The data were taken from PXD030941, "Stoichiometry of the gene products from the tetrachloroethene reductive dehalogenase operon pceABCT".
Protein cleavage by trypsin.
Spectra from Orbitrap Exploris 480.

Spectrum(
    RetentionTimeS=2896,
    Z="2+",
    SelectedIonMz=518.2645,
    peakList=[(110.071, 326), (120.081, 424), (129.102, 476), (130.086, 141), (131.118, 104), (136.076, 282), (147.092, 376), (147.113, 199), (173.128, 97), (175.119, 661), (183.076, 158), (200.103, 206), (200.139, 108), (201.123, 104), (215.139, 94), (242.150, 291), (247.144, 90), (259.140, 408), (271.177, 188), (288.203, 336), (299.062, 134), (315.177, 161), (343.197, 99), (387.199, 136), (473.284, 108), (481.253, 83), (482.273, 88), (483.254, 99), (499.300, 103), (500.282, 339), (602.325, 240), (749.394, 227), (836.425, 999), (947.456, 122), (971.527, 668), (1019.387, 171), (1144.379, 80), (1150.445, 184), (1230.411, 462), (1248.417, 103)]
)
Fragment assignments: 175.119 (y1 +R), 288.203 (y2 +L), 602.325 (y5 +AQD), 749.394 (y6 +F), 836.425 (y7 +S), 200.103 (b2 +AQ), 271.177 (y2-NH3), 947.456 (y8-NH3), 183.076 (b2-NH3), 259.140 (a3), 120.081 (F immonium)
Possible peptides: {"AQSFAQDLR": "99%"}
Theoretical neutral mass: 1034.5145 Da
Precursor error: -0.1 ppm
Explained intensity: 41%
Bonds covered: 5 of 8
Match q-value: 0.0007